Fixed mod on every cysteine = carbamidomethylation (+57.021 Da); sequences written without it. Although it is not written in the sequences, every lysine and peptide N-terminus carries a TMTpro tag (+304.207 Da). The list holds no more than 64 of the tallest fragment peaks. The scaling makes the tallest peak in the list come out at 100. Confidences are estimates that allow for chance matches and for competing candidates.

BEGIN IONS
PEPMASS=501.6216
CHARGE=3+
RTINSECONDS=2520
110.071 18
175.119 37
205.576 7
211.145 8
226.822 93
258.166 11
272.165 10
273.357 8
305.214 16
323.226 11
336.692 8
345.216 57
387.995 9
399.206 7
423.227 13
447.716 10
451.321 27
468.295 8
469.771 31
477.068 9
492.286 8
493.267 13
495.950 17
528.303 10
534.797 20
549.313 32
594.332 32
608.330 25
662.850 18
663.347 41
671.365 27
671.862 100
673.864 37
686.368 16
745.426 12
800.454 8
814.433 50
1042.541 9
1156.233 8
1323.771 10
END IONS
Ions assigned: 175.119 y1, 492.286 y4, 549.313 y5, 686.368 y6, 814.433 y7, 1042.541 y9, 345.216 b3++, 534.797 b7++, 608.330 b8++, 399.206 y7-NH3++, 800.454 b4-NH3, 495.950 precursor-NH3+++, 110.071 immonium H, 305.214 cleaved tag
Top candidate: RLDQHGGFIR
Est. probability: 99%
Could also be: none close
Molecular formula: C60[13C]7H108N20[15N]2O17 | Theoretical neutral mass: 1501.8438 Da | Intensity explained: 36% | Bonds covered: 8 of 9 | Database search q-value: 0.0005 | Stretches of unproven order: L2-D3

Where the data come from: The sample was digested using trypsin. The instrument was Orbitrap Fusion Lumos.